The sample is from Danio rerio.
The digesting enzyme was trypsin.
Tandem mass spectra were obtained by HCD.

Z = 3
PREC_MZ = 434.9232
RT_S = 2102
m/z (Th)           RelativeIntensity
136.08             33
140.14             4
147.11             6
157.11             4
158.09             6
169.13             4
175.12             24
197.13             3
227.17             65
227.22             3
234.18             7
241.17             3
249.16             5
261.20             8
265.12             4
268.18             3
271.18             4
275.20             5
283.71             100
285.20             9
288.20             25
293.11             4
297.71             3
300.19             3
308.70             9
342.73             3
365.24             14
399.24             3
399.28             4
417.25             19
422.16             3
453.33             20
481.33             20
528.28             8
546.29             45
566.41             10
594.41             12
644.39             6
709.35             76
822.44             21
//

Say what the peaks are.
175.12  y1 +R
288.20  y2 +L
417.25  y3 +E
546.29  y4 +E
709.35  y5 +Y
822.44  y6 +L
285.20  b2 +RK
481.33  b4 +PV
241.17  b4 2+
594.41  b5 +L
297.71  b5 2+
157.11  y1-H2O
158.09  y1-NH3
271.18  y2-NH3
399.24  y3-H2O
528.28  y4-H2O
268.18  b2-NH3
453.33  a4
566.41  a5
169.13  int PV-CO
197.13  int PV
265.12  int YE-CO
293.11  int YE
422.16  int YEE
136.08  immonium Y

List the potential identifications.
RKPVLYEELR
P(correct): 0.99